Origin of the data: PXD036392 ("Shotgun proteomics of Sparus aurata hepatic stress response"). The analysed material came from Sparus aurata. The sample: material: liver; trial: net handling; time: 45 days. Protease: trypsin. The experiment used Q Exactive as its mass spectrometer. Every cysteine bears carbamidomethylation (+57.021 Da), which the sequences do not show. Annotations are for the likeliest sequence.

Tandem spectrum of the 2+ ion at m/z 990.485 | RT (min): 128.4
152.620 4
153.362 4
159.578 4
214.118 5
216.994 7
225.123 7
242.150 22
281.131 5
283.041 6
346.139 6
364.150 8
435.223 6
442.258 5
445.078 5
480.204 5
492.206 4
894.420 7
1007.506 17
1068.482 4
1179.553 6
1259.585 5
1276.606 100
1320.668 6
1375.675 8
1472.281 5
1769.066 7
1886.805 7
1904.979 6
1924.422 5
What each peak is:
894.420	y7
1007.506	y8 +I
1179.553	y10 +GD
1276.606	y11 +P
1375.675	y12 +V
242.150	b2 +LQ
1259.585	y11-NH3
225.123	b2-NH3
346.139	int(FTD-H2O)
364.150	int(FTD)
492.206	int(QFTD)
Proposed peptide: LQFTDVPGDIFANQCVR
Confidence in the match: 0.90
Mods: only the fixed ones | Protein match: Glucose-6-phosphate 1-dehydrogenase (G6PD, A0A671W2T6) | Protein positions: 398-414 | Observed mass: 1978.955 Da | Stretches of unproven order: L1-Q2, F3-D5, G8-D9, F11-R17